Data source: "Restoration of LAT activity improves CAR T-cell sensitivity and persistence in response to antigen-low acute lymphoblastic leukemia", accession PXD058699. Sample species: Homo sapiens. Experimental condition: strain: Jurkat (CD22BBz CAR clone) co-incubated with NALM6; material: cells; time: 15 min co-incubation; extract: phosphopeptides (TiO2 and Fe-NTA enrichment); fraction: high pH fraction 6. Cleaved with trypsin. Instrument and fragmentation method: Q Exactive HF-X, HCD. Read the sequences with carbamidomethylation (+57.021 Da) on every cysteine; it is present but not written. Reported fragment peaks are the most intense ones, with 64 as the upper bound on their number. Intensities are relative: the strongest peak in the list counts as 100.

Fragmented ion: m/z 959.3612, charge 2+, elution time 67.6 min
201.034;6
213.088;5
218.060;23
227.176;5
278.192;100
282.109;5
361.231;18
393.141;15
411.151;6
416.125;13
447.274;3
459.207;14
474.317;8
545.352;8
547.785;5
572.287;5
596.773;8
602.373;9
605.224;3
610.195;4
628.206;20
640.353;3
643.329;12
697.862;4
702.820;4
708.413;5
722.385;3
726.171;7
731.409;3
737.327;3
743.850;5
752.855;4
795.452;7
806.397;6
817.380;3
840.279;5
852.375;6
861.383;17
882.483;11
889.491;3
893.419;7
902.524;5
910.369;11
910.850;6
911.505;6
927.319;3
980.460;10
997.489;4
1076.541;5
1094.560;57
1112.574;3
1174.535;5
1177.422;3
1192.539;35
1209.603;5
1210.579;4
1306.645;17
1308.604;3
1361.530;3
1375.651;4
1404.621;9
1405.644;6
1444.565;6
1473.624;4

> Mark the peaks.
213.088 (internal PD), 218.060 (b2), 278.192 (y2), 361.231 (y3-H3PO4), 416.125 (b4-H3PO4), 459.207 (y3), 474.317 (y4-H3PO4), 545.352 (y5-H3PO4), 547.785 (y10-H3PO4 2+), 572.287 (y4), 596.773 (y10 2+), 628.206 (b6-H3PO4), 643.329 (y5), 702.820 (y12 2+), 708.413 (y6-H3PO4), 737.327 (y13-H3PO4 2+), 795.452 (y7-H3PO4), 806.397 (y6), 840.279 (b8-H3PO4), 882.483 (y8-H3PO4), 893.419 (y7), 910.369 (precursor-H3PO4 2+), 927.319 (b9-H3PO4), 980.460 (y8), 1094.560 (y10-H3PO4), 1174.535 (y10-H2O), 1177.422 (b11-H3PO4), 1192.539 (y10), 1306.645 (y12-H3PO4), 1361.530 (b13-H3PO4), 1404.621 (y12), 1473.624 (y13-H3PO4)

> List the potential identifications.
GCES[Phospho]PDPDSSYALT[Phospho]PR[Label:13C(6)] [99%]